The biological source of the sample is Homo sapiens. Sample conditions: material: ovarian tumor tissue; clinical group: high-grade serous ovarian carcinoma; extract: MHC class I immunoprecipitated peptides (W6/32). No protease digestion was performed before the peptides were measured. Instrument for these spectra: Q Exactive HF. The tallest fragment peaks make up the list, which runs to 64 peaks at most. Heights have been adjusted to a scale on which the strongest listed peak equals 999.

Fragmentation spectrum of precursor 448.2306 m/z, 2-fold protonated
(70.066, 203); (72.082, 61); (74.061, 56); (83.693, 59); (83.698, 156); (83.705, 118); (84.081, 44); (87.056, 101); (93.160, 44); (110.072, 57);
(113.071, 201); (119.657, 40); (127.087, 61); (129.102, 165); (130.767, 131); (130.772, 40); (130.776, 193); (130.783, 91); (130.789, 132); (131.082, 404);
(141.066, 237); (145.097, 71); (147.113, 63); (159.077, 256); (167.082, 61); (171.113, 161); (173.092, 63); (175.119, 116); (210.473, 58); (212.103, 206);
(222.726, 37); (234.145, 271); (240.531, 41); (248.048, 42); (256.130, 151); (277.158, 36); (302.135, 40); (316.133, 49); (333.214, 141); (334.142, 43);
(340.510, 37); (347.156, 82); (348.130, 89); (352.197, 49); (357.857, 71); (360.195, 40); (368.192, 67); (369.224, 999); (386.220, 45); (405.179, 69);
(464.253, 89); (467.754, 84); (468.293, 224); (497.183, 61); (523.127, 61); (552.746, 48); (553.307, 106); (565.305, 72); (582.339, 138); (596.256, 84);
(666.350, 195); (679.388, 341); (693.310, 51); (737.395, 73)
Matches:
- GTATTMVSK 99%
Modifications: none
Formula: C36H66N10O14S
Theoretical neutral mass: 894.4481 Da
Share of listed intensity explained: 32%
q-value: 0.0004
Source protein: Bone morphogenetic protein receptor type-2 (BMPR2, Q13873)
Location: 1023-1031
Taxon: Homo sapiens
Neutral mass: 894.447 Da
Fragment ions: {"a(2)": 131.08, "y(2)": 234.15, "b(2)": 159.08, "b(2)-H2O": 141.07, "b(3)-H2O": 212.10, "y(6)": 666.35, "y(1)-H2O": 129.10, "y(3)": 333.21, "y(4)": 464.25, "y(5)": 565.31, "ATTM internal": 405.18, "y(1)": 147.11, "imm V": 72.08, "imm T": 74.06, "TTM-H2O internal": 316.13, "imm K-NH3": 84.08, "TTM internal": 334.14, "y(7)-H2O 2+": 360.20}
Apparently also in the isolation window: GTGPNVPPR (2+), giving y(1) 175.12, y(3) 369.22, y(4) 468.29, y(5) 582.34, y(6) 679.39